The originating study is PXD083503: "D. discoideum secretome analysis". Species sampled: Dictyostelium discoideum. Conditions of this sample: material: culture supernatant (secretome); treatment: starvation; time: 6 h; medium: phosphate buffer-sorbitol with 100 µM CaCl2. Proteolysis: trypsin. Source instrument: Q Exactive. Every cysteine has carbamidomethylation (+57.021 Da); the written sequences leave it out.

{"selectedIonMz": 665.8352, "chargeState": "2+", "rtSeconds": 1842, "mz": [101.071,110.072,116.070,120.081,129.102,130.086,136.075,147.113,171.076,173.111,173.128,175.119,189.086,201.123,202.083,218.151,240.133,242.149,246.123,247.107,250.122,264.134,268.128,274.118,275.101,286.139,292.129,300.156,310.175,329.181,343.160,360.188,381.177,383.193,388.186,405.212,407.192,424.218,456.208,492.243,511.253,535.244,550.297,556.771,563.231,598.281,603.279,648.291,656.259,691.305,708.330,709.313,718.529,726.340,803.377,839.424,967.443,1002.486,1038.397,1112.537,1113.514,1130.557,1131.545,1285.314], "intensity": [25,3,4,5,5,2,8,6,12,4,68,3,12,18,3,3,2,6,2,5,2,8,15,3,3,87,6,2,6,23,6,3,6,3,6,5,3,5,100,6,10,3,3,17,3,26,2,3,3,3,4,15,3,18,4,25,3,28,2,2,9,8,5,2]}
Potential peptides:
* SIQYLQSSNYK: near certain
Modifications: none
Formula: C59H91N15O20
Matched intensity: 51%
Bond coverage: 9 of 10
Protein: Serine protease K12H4.7 (DDB_G0274663, Q555E5)
Taxon: Dictyostelium discoideum
Neutral mass: 1329.656 Da
Marked peaks: 173.13: a2 | 1002.49: y8 | 598.28: y5 | 839.42: y7 | 101.07: immonium Q | 329.18: b3 | 201.12: b2 | 726.34: y6 | 556.77: y9-H2O^2 | 709.31: y6-NH3 | 511.25: y4 | 1113.51: y9-NH3 | 136.08: immonium Y | 264.13: int QY-CO | 292.13: int QY | 242.15: int IQ | 310.18: y2 | 147.11: y1 | 492.24: b4 | 424.22: y3 | 129.10: y1-H2O | 405.21: int IQY | 708.33: y6-H2O | 407.19: y3-NH3 | 202.08: int SN | 130.09: y1-NH3 | 1112.54: y9-H2O